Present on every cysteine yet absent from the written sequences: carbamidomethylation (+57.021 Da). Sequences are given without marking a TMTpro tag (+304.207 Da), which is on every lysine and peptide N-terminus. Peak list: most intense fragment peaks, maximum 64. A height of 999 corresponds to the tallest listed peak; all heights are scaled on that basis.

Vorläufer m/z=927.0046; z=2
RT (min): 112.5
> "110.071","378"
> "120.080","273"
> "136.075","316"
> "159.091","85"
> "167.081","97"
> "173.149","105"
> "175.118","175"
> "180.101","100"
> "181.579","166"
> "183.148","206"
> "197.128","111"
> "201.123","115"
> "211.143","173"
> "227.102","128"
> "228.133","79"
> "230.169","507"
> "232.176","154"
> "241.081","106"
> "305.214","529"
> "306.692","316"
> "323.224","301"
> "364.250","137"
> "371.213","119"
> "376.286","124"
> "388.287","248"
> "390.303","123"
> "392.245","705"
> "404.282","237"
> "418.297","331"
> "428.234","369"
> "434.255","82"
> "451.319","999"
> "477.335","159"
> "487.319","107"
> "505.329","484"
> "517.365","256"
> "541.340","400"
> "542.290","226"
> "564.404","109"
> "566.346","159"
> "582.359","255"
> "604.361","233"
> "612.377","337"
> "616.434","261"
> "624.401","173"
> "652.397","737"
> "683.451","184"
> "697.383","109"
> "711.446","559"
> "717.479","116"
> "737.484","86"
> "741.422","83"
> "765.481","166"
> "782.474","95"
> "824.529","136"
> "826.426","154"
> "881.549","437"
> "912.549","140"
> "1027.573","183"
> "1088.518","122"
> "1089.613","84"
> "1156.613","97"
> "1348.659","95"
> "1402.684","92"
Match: SIFIFDEMDK (50%); or SLFLFDEMDK (50%)
Mass alone cannot separate the I and L versions.
Marked peaks, taking the likeliest candidate:
> "110.071","378" [?]
> "120.080","273" [imm(F)]
> "136.075","316" [?]
> "159.091","85" [?]
> "167.081","97" [?]
> "173.149","105" [?]
> "175.118","175" [?]
> "180.101","100" [?]
> "181.579","166" [?]
> "183.148","206" [?]
> "197.128","111" [?]
> "201.123","115" [?]
> "211.143","173" [?]
> "227.102","128" [?]
> "228.133","79" [?]
> "230.169","507" [?]
> "232.176","154" [?]
> "241.081","106" [?]
> "305.214","529" [whole tag]
> "306.692","316" [?]
> "323.224","301" [?]
> "364.250","137" [a1]
> "371.213","119" [?]
> "376.286","124" [?]
> "388.287","248" [?]
> "390.303","123" [?]
> "392.245","705" [b1]
> "404.282","237" [?]
> "418.297","331" [?]
> "428.234","369" [?]
> "434.255","82" [?]
> "451.319","999" [y1]
> "477.335","159" [a2]
> "487.319","107" [b2-H2O]
> "505.329","484" [b2]
> "517.365","256" [?]
> "541.340","400" [?]
> "542.290","226" [?]
> "564.404","109" [?]
> "566.346","159" [y2]
> "582.359","255" [?]
> "604.361","233" [?]
> "612.377","337" [?]
> "616.434","261" [?]
> "624.401","173" [a3]
> "652.397","737" [b3]
> "683.451","184" [?]
> "697.383","109" [y3]
> "711.446","559" [?]
> "717.479","116" [?]
> "737.484","86" [a4]
> "741.422","83" [?]
> "765.481","166" [b4]
> "782.474","95" [?]
> "824.529","136" [?]
> "826.426","154" [y4]
> "881.549","437" [?]
> "912.549","140" [b5]
> "1027.573","183" [b6]
> "1088.518","122" [y6]
> "1089.613","84" [?]
> "1156.613","97" [b7]
> "1348.659","95" [?]
> "1402.684","92" [b9]

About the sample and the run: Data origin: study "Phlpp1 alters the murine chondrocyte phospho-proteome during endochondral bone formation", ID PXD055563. Sample from Mus musculus. Cell lysis in SDS/TEAB, S-trap trypsin digestion, TMTpro labelling, basic pH fractionation into 12 concatenated fractions; part analysed as total proteome, rest Fe-NTA phosphopeptide enriched; nanoLC C18 120 min gradient, Orbitrap Eclipse DDA. Recorded for this sample: material: chondrocytes; extract: total protein (unenriched); fraction: 11. Protease for the digest: trypsin.